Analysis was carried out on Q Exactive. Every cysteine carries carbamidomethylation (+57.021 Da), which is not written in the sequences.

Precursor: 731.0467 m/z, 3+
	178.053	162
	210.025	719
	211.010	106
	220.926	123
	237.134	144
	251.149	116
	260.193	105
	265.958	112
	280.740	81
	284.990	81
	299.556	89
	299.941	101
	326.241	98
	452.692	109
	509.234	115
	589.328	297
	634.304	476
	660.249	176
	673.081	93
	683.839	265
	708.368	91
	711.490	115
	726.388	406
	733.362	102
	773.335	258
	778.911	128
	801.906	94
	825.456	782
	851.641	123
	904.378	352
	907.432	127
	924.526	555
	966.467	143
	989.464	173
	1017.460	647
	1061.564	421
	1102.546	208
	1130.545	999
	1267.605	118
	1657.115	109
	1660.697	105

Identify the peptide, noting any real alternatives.
1. NCRNDIMLIHVVHGQGSIK, 0.99

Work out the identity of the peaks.
237.134	HV internal
251.149	IH internal
260.193	y2
452.692	b7^2
509.234	b8^2
589.328	y6
634.304	b10^2
660.249	b5
683.839	b11^2
708.368	y7-H2O
726.388	y7
773.335	b6
801.906	b13^2
825.456	y8
904.378	b7
924.526	y9
966.467	b17^2
989.464	a8
1017.460	b8
1102.546	a9
1130.545	b9
1267.605	b10

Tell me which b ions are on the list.
b5, b6, b7, b8, b9, b10, b11, b13 and b17.

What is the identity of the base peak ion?
The signal at m/z 1130.545 corresponds to b9, namely the first 9 residues (NCRNDIMLI), charge 1+.

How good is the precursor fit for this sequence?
+1.5 ppm, based on a calculated m/z of 731.0456.